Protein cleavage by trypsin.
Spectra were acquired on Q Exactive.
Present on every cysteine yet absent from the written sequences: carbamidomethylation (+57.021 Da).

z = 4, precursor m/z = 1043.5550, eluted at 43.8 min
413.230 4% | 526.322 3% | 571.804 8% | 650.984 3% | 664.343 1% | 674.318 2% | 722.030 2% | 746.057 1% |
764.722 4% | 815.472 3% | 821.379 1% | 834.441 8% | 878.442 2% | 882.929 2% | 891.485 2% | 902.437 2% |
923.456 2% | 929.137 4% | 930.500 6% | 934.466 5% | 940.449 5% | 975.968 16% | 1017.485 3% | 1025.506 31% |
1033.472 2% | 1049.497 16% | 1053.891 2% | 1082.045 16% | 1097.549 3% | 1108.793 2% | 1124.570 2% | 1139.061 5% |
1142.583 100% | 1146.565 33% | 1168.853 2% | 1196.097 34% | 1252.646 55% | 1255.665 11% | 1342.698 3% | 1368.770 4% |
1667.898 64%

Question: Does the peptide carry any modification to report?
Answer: No, none to report.

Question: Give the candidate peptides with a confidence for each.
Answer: KPDFDAFIDPQKQYADAVIEVLPTTLIPDDNEGKVLR [very likely, 90%]

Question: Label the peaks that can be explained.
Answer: 526.322 = internal PTTLI, 571.804 = y10^2, 650.984 = b17^3, 674.318 = b6, 764.722 = b20^3, 815.472 = y7, 821.379 = b7, 834.441 = y15^2, 882.929 = b15^2, 930.500 = y8, 934.466 = b8, 940.449 = b16^2, 975.968 = b17^2, 1025.506 = b18^2, 1049.497 = b9, 1082.045 = b19^2, 1124.570 = y10-H2O, 1142.583 = y10, 1146.565 = b10, 1196.097 = b21^2, 1252.646 = b22^2, 1255.665 = y11, 1342.698 = b24-H2O^2, 1368.770 = y12, 1667.898 = y15

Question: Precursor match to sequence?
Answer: Using the theoretical m/z of 1043.5454, one obtains an error of +9.2 ppm.

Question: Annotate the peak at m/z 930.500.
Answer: The ion at m/z 930.500 is y8, corresponding to the last 8 residues (DNEGKVLR), charge 1+.

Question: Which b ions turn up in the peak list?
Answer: b6, b7, b8, b9, b10, b15, b16, b17, b18, b19, b20, b21 and b22.